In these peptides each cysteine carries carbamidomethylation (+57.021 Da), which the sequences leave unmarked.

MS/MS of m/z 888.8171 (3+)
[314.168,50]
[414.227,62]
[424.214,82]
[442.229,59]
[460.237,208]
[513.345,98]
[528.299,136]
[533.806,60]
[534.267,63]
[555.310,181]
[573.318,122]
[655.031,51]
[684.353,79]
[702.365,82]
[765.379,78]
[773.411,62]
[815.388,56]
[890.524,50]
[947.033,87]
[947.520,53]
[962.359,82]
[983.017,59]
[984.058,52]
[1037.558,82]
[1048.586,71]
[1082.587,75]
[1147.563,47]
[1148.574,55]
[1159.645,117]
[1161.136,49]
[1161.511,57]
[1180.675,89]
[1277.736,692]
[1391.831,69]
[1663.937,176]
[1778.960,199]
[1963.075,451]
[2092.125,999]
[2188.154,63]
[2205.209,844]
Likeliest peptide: SGTTLLEALDCILPPTRPTDKPLR
Estimated confidence: fairly high
Next best: nothing close
PTMs: only the fixed ones | Formula: C116H198N32O37S | Explained intensity: 78% | Precursor neutral mass: 2663.429 Da
Fragment ions: y18 (2092.125); y19 (2205.209); y11 (1277.736); y17 (1963.075); b5 (460.237); y15 (1778.960); b6-H2O (555.310); y14 (1663.937); b6 (573.318); y20++ (1159.645); y4 (513.345); y10 (1180.675); y18-H2O++ (1037.558); b7 (702.365); b7-H2O (684.353); y19-NH3 (2188.154); b8 (773.411); y9-NH3++ (533.806); b5-H2O (442.229); internal LEA (314.168)

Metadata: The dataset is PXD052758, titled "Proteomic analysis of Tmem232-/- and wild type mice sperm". This one is from Mus musculus. Sample details: material: sperm from caudal epididymis; time: 8 weeks old; multiplexed genotypes: Tmem232 knockout and wild type. The enzyme used for digestion was trypsin. The spectra were recorded on timsTOF Pro. The software merged each recognised isotope cluster into one peak at charge 1.